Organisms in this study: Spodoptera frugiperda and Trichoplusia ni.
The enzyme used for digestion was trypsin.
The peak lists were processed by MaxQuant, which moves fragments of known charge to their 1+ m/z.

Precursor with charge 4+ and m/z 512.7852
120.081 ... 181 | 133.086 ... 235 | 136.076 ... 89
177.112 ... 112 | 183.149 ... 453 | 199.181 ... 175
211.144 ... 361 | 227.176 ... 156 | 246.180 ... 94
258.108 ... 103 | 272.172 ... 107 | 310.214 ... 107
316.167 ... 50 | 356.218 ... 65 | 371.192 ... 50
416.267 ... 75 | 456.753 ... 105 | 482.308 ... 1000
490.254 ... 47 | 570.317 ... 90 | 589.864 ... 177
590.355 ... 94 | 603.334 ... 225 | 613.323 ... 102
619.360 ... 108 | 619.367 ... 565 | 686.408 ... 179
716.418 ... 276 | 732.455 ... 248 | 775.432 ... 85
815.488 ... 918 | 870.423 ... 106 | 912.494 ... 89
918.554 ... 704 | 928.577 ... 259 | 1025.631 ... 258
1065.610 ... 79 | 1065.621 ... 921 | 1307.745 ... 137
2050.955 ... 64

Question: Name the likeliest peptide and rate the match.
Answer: LLEAGEQELFSVIHPIPR
Estimated confidence: confident
Next best: nothing close

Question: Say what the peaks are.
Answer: 272.17: y2, 482.31: y4, 619.37: y5, 732.46: y6, 416.27: y7++, 918.55: y8, 1065.62: y9, 589.86: y10++, 1307.75: y11, 227.18: b2, 356.22: b3, 613.32: b6, 870.42: b8, 199.18: a2, 183.15: internal PI-CO, 211.14: internal PI, 258.11: internal EQ, 371.19: internal QEL, 120.08: Imm-F

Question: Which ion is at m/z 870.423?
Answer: m/z 870.423 is identified as b8, representing the first 8 residues (LLEAGEQE), charge 1+.